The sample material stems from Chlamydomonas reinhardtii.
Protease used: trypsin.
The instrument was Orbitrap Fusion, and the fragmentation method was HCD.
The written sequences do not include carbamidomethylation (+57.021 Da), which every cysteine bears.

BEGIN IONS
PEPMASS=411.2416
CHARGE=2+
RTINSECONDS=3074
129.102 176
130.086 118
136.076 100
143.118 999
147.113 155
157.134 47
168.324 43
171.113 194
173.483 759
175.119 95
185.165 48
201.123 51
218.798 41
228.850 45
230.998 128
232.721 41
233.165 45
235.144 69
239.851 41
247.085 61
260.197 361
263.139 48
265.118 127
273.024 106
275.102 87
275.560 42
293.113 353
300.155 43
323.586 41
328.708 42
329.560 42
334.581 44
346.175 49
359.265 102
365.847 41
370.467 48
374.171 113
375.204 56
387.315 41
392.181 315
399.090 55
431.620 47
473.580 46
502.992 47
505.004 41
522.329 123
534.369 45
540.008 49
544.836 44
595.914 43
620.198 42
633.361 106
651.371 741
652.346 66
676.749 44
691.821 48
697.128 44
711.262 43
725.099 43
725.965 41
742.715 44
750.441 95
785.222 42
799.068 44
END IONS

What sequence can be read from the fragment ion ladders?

Precursor m/z = 411.2416, charge = 2+, neutral mass = 820.469 Da.

y series, reading in from the C-terminus, initial value water plus a proton (19.018):
y1 147.113: +128.095 = K
y2 260.197: +113.084 = L/I
y3 359.265: +99.068 = V
y4 522.329: +163.064 = Y
y5 651.371: +129.042 = E
y6 750.441: +99.070 = V
Going from the last y ion to the whole peptide (MH+): 71.03 = A

The b-ion series, read from the N-terminus, with a start of 1.007 (one proton):
b2 171.113: +170.106 = possibly A + V, or G + L/I (order not shown)
b3 300.155: +129.042 = E

The match is AVEYVLK (calculated mass 820.469 Da). The mass differences alone cannot distinguish L from I.

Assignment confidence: very strong
Fragment matches:
143.118 a2
651.371 y5
260.197 y2
293.113 internal-EY
392.181 internal-VEY
171.113 b2
129.102 y1-18
147.113 y1
265.118 internal-EY-28
522.329 y4
130.086 y1-17
374.171 internal-VEY-18
633.361 y5-18
359.265 y3
136.076 imm. Y
750.441 y6
275.102 internal-EY-18
235.144 internal-YV-28
263.139 internal-YV
300.155 b3